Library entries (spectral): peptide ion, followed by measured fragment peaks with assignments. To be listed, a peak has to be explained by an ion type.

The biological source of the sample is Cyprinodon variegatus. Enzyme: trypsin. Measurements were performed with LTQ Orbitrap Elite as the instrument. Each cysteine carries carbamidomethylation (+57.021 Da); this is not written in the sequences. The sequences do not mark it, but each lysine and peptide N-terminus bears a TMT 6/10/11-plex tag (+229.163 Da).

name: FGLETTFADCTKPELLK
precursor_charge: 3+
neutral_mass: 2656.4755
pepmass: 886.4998
Mz: [120.081, 230.170, 349.244, 376.276, 377.239, 434.260, 489.360, 519.349, 547.342, 602.446, 676.383, 714.940, 777.424, 828.538, 878.484, 1025.557, 1211.608]
relInt: [11, 100, 10, 23, 9, 16, 7, 7, 12, 5, 15, 5, 10, 54, 9, 7, 10]
ion: ["imm F", "cleaved tag", "a1", "y1", "b1", "b2", "y2", "a3", "b3", "y3", "b4", "y8-H2O 2+", "b5", "y5", "b6", "b7", "b9"]
Probability correct: 99%